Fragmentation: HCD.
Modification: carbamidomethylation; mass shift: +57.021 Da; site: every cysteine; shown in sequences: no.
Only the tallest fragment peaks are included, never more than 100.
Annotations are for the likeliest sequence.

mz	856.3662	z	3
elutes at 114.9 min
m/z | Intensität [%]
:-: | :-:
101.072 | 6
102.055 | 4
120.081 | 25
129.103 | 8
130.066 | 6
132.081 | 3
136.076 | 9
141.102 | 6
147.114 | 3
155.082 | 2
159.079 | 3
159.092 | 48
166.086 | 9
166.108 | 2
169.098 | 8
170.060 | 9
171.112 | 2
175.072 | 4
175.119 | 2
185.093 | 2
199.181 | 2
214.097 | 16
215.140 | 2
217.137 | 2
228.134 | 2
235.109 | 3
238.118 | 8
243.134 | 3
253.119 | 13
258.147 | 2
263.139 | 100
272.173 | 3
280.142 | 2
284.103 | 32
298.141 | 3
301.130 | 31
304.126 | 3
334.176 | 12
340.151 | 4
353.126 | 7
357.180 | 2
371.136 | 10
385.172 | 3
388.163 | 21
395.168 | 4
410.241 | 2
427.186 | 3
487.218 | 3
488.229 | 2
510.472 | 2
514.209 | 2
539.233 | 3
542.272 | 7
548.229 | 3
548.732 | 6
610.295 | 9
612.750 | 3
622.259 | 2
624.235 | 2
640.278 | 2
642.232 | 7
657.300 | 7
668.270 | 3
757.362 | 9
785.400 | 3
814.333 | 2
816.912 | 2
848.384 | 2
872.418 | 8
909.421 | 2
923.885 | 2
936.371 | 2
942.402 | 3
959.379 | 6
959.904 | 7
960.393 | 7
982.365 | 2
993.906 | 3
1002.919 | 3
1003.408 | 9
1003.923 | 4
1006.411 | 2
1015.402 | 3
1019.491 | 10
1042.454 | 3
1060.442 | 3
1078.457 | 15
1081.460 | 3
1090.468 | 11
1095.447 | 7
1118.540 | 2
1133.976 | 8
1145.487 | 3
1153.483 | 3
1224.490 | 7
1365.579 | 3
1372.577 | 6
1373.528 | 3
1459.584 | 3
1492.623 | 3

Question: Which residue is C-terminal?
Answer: That is phenylalanine (F).

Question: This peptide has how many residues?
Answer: 23 residues long.

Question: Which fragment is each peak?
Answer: 166.086 y(1), 263.139 y(2), 334.176 y(3), 542.272 y(5), 657.300 y(6), 785.400 y(7), 872.418 y(8), 1019.491 y(9), 1006.411 y(18)^2, 1090.468 y(20)^2, 1133.976 y(21)^2, 301.130 b(2), 388.163 b(3), 814.333 b(7), 640.278 y(6)-NH3, 1081.460 y(20)-H2O^2, 284.103 b(2)-NH3, 371.136 b(3)-NH3, 539.233 b(5)-NH3, 668.270 b(6)-NH3, 141.102 internal PA-CO, 169.098 internal PA, 175.072 internal SS, 185.093 internal SP, 235.109 internal FS, 280.142 internal HAA, 298.141 internal PAE, 385.172 internal SPAE, 395.168 internal N(+0.98)HAA, 102.055 immonium E, 120.081 immonium F, 159.092 immonium W

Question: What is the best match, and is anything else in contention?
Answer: WNSPAEEGSSDCEVFSKN(+0.98)HAAPF [0.99]

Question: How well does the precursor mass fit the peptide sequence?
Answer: The theoretical value, m/z 856.3642, yields a relative error of +2.4 ppm.

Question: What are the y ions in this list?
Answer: y1, y2, y3, y5, y6, y7, y8, y9, y18, y20 and y21.

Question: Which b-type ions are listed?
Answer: b2, b3 and b7.

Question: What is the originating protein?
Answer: Heat shock 70 kDa protein 4 (HSPA4, P34932), residues 406 to 428.